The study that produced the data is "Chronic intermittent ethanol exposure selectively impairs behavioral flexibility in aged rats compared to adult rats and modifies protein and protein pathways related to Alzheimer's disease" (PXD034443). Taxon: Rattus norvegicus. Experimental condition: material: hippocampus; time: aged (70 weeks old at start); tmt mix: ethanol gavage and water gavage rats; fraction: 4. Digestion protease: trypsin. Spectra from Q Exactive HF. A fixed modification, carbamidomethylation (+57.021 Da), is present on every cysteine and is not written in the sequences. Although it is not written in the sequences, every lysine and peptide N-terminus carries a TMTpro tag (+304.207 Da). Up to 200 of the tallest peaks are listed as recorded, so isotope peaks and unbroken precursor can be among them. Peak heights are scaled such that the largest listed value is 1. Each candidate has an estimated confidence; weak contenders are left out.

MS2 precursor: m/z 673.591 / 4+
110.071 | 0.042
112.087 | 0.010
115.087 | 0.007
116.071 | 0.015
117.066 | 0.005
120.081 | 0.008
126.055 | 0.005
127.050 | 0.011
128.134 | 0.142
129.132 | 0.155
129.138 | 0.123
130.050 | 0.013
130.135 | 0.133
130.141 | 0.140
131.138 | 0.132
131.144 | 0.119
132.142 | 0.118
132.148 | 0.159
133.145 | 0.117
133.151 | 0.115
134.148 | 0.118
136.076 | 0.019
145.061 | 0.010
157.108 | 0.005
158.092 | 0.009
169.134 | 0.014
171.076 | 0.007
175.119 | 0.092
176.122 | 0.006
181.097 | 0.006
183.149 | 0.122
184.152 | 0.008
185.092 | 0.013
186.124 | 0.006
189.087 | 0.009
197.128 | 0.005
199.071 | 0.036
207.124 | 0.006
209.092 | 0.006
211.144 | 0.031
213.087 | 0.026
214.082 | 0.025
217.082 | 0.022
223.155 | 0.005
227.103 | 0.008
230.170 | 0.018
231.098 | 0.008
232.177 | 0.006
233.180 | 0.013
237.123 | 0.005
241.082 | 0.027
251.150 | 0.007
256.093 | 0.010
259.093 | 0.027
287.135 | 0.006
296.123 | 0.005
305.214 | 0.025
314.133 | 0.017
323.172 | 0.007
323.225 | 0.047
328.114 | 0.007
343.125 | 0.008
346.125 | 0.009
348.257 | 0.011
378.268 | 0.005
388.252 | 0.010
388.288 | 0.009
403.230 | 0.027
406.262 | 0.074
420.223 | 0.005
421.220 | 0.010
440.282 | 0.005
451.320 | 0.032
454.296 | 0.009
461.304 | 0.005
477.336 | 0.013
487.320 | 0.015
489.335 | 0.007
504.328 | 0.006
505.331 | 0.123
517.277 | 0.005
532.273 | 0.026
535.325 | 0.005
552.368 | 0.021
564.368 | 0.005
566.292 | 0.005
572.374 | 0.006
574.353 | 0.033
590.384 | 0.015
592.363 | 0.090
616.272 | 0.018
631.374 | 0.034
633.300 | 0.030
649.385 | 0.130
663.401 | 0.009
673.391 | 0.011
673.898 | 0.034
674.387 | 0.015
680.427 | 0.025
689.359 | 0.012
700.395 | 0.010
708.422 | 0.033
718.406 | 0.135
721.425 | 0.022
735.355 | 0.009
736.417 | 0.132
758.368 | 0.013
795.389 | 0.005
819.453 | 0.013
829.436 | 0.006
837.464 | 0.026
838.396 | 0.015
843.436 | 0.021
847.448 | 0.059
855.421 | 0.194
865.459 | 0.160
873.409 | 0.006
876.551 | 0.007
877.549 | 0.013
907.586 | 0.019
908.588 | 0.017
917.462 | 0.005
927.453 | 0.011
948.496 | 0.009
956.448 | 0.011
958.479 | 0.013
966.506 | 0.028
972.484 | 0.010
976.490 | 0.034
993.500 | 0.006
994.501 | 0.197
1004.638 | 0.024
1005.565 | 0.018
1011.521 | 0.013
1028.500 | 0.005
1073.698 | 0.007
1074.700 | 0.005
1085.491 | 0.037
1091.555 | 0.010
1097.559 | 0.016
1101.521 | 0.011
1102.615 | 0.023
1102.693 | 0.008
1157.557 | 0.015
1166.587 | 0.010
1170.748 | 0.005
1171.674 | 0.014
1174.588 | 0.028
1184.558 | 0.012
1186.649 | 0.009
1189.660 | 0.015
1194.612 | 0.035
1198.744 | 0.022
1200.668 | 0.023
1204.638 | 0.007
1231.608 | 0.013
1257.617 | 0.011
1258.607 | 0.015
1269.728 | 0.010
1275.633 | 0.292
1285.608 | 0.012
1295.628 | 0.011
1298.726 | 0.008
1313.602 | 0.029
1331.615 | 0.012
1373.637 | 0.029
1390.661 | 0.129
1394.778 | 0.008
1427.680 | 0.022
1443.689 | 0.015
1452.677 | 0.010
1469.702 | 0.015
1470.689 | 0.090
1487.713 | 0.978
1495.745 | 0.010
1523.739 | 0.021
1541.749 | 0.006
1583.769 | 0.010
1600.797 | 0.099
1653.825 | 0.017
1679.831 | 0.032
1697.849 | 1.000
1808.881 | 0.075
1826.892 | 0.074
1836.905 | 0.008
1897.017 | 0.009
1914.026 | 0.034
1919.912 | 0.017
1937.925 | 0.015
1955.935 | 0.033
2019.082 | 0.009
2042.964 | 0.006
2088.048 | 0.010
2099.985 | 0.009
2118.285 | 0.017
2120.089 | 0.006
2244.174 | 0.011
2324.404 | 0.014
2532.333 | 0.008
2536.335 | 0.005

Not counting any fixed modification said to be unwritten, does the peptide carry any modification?
No, nothing to report.

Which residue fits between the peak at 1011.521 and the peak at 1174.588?
gap=163.067; residue=tyrosine (Y); residue mass=163.063

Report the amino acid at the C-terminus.
Arginine (R).

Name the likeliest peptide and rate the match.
{"TVSGSEEPLPDTYRPPEEVER": "99%"}

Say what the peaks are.
175.12 -> y_1 +R; 403.23 -> y_3 +VE; 532.27 -> y_4 +E; 758.37 -> y_6 +PE; 855.42 -> y_7 +P; 1011.52 -> y_8 +R; 1174.59 -> y_9 +Y; 1275.63 -> y_10 +T; 1390.66 -> y_11 +D; 1487.71 -> y_12 +P; 1600.80 -> y_13 +L; 1697.85 -> y_14 +P; 1826.89 -> y_15 +E; 1955.94 -> y_16 +E; 2042.96 -> y_17 +S; 2099.99 -> y_18 +G; 406.26 -> b_1 +T; 505.33 -> b_2 +V; 592.36 -> b_3 +S; 649.39 -> b_4 +G; 736.42 -> b_5 +S; 865.46 -> b_6 +E; 994.50 -> b_7 +E; 1091.56 -> b_8 +P; 1204.64 -> b_9 +L; 157.11 -> y_1-H2O; 158.09 -> y_1-NH3; 287.14 -> y_2-NH3; 838.40 -> y_7-NH3; 1157.56 -> y_9-NH3; 1257.62 -> y_10-H2O; 1258.61 -> y_10-NH3; 1373.64 -> y_11-NH3; 1469.70 -> y_12-H2O; 1470.69 -> y_12-NH3; 735.36 -> y_12-H2O++; 1583.77 -> y_13-NH3; 1679.83 -> y_14-H2O; 1808.88 -> y_15-H2O; 1937.93 -> y_16-H2O; 1085.49 -> y_19-NH3++; 487.32 -> b_2-H2O; 574.35 -> b_3-H2O; 631.37 -> b_4-H2O; 718.41 -> b_5-H2O; 847.45 -> b_6-H2O; 976.49 -> b_7-H2O; 378.27 -> a_1; 477.34 -> a_2; 564.37 -> a_3; 708.42 -> a_5; 837.46 -> a_6; 966.51 -> a_7; 117.07 -> internal-SG-CO; 127.05 -> internal-SG-H2O; 145.06 -> internal-SG; 183.15 -> internal-PL-CO; 185.09 -> internal-PD-CO; 189.09 -> internal-SE-CO; 199.07 -> internal-SE-H2O; 209.09 -> internal-EP-H2O; 211.14 -> internal-PL; 213.09 -> internal-PD; 217.08 -> internal-SE; 227.10 -> internal-EP; 231.10 -> internal-EE-CO; 241.08 -> internal-EE-H2O; 259.09 -> internal-EE; 296.12 -> internal-PDT-H2O; 314.13 -> internal-PDT; 328.11 -> internal-SEE-H2O; 346.13 -> internal-SEE; 421.22 -> internal-TYR; 633.30 -> internal-PDTYR; 112.09 -> imm. R-NH3; 136.08 -> imm. Y; 305.21 -> whole tag; 128.13 -> reporter ion; 129.13 -> reporter ion; 129.14 -> reporter ion; 130.14 -> reporter ion; 130.14 -> reporter ion; 131.14 -> reporter ion; 131.14 -> reporter ion; 132.14 -> reporter ion; 132.15 -> reporter ion; 133.15 -> reporter ion; 133.15 -> reporter ion; 134.15 -> reporter ion; 176.12 -> y_1 iso1; 184.15 -> internal-PL-CO iso1

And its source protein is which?
Opalin (Opalin, A0ABK0LHC2), residues 156 to 176 (not unique: other genes encoding it, 1).

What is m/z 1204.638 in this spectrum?
The peak at m/z 1204.638 is assigned to b_9, which represents the first 9 residues (TVSGSEEPL), charge 1+.

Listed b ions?
b1, b2, b3, b4, b5, b6, b7, b8 and b9.